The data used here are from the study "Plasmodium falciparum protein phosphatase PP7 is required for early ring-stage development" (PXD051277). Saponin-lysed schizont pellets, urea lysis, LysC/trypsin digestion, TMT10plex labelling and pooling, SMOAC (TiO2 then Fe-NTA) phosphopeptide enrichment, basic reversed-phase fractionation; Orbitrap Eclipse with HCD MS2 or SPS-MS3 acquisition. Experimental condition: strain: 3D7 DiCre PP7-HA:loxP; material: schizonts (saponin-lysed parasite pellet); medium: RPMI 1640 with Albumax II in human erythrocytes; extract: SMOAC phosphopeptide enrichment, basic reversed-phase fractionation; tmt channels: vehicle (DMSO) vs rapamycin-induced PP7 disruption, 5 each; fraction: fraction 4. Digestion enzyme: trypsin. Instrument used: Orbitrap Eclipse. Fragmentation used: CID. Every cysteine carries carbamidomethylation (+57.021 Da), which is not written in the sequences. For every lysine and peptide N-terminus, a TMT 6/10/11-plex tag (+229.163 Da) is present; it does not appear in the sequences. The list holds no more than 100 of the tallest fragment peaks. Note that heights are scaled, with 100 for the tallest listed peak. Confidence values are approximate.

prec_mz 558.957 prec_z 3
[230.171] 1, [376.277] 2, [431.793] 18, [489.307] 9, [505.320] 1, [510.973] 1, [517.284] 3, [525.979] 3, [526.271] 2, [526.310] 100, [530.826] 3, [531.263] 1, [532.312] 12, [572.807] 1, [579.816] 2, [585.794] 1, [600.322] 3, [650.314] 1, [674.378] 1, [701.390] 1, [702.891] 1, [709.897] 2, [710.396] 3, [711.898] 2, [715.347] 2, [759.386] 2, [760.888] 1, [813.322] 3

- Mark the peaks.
  431.79 -> y3(2+) | 489.31 -> y4(2+) | 376.28 -> y1 | 531.26 -> b3 | 230.17 -> cleaved tag | 650.31 -> y7-NH3(2+) | 572.81 -> y5(2+) | 505.32 -> y2

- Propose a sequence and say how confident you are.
  EGDS[Phospho]DKEK
Confidence: near certain, 99%

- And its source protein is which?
  26S proteasome regulatory subunit RPN10, putative (PF3D7_0807800, Q8IAR6), residues 471 to 478.

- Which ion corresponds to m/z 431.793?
  The ion y3(2+) accounts for m/z 431.793: the last 3 residues (KEK), charge 2+.

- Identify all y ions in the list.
  y1, y2, y3, y4 and y5.

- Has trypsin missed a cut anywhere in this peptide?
  1 skipped, after K6.